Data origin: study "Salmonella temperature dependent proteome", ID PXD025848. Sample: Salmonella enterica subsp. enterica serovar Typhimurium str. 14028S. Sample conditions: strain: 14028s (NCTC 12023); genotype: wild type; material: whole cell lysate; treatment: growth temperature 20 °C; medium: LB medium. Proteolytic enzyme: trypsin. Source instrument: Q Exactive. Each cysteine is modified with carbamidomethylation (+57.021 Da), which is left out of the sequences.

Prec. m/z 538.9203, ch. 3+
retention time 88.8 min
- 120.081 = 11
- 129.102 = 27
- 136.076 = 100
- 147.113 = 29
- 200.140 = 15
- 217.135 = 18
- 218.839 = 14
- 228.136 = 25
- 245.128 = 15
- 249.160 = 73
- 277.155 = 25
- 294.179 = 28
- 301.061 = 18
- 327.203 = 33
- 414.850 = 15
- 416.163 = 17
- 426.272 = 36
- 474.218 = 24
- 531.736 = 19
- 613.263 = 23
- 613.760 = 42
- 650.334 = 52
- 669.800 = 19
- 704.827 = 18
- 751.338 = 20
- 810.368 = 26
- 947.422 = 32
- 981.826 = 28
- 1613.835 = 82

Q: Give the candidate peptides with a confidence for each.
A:
#1 LYIYDHCPFCVK	99%

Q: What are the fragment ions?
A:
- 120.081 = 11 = immonium F
- 129.102 = 27 = y1-18
- 136.076 = 100 = immonium Y
- 147.113 = 29 = y1
- 200.140 = 15 = unassigned
- 217.135 = 18 = int(PF-28)
- 218.839 = 14 = unassigned
- 228.136 = 25 = unassigned
- 245.128 = 15 = int(PF)
- 249.160 = 73 = a2
- 277.155 = 25 = b2
- 294.179 = 28 = unassigned
- 301.061 = 18 = unassigned
- 327.203 = 33 = unassigned
- 414.850 = 15 = unassigned
- 416.163 = 17 = unassigned
- 426.272 = 36 = unassigned
- 474.218 = 24 = y7^2
- 531.736 = 19 = b8^2
- 613.263 = 23 = y9^2
- 613.760 = 42 = unassigned
- 650.334 = 52 = y5
- 669.800 = 19 = y10^2
- 704.827 = 18 = unassigned
- 751.338 = 20 = y11^2
- 810.368 = 26 = y6
- 947.422 = 32 = y7
- 981.826 = 28 = unassigned
- 1613.835 = 82 = unassigned

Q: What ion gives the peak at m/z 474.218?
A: At m/z 474.218 the ion is y7^2, which denotes the last 7 residues (HCPFCVK), charge 2+.

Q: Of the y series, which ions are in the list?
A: y1, y5, y6, y7, y9, y10 and y11.

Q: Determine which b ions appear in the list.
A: b2 and b8.

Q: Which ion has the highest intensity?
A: It is immonium Y at m/z 136.076: the immonium ion of tyrosine.